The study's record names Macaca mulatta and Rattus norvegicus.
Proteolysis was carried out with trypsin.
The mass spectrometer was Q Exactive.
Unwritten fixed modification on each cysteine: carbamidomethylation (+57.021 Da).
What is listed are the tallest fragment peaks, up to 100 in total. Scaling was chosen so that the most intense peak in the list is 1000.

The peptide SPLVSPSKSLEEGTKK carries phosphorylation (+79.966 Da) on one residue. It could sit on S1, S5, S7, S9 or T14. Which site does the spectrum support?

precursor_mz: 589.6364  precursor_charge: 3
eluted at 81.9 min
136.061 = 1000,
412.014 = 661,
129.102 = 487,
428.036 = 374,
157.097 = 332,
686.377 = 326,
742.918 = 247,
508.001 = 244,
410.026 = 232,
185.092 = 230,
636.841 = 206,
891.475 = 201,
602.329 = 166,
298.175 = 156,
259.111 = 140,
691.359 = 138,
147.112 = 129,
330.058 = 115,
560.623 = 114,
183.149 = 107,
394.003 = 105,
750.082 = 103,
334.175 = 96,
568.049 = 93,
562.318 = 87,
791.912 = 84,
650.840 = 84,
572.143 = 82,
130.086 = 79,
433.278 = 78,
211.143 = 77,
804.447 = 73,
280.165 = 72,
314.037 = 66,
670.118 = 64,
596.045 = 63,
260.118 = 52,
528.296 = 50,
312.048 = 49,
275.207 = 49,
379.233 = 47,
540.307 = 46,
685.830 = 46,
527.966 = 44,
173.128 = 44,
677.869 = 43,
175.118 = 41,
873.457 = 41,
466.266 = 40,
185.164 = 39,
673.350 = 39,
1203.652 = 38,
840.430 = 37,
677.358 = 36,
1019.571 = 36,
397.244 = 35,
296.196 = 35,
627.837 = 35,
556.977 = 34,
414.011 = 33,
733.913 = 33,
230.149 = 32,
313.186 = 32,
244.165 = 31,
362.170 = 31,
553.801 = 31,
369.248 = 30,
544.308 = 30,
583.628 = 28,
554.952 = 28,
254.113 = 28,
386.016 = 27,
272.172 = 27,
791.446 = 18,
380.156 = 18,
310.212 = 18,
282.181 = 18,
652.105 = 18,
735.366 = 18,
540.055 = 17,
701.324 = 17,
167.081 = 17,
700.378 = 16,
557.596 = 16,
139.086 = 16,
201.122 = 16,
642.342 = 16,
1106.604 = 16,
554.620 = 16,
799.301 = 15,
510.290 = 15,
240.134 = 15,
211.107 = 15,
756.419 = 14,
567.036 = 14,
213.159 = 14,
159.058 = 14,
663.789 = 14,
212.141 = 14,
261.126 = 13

Ion(s) y10^2 at 553.801, y11^2 at 602.329 and y11 at 1203.652: match for S5, no match for S7. With the modification on S5 there is a fit to b2 at 185.092, b3 at 298.175 and y14^2 at 791.912; with it on S1 there is not. Checked against y11^2 at 602.329, y8 at 891.475 and y11 at 1203.652: S5 fits, no fit for S9. Site = S5; peptide = SPLVS(ph)PSKSLEEGTKK.

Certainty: near certain, 99%
Matched peaks: 129.102 is y1-18 | 130.086 is y1-17 | 147.112 is y1 | 157.097 is a2 | 167.081 is b2-18 | 185.092 is b2 | 275.207 is y2 | 280.165 is b3-18 | 298.175 is b3 | 310.212 is internal PLV | 313.186 is internal PSK | 369.248 is a4 | 379.233 is b4-18 | 380.156 is internal LVS(ph) | 397.244 is b4 | 433.278 is y4 | 466.266 is b5-98 | 510.290 is y9^2 | 544.308 is y5-18 | 553.801 is y10^2 | 556.977 is p-98^3 | 560.623 is y15^3 | 562.318 is y5 | 583.628 is p-18^3 | 602.329 is y11^2 | 636.841 is y12-98^2 | 642.342 is internal PSKSLE | 673.350 is y6-18 | 685.830 is y12^2 | 686.377 is y13-98^2 | 691.359 is y6 | 735.366 is y13^2 | 742.918 is y14-98^2 | 791.446 is y15-98^2 | 791.912 is y14^2 | 804.447 is y7 | 840.430 is y15^2 | 873.457 is y8-18 | 891.475 is y8 | 1019.571 is y9 | 1106.604 is y10 | 1203.652 is y11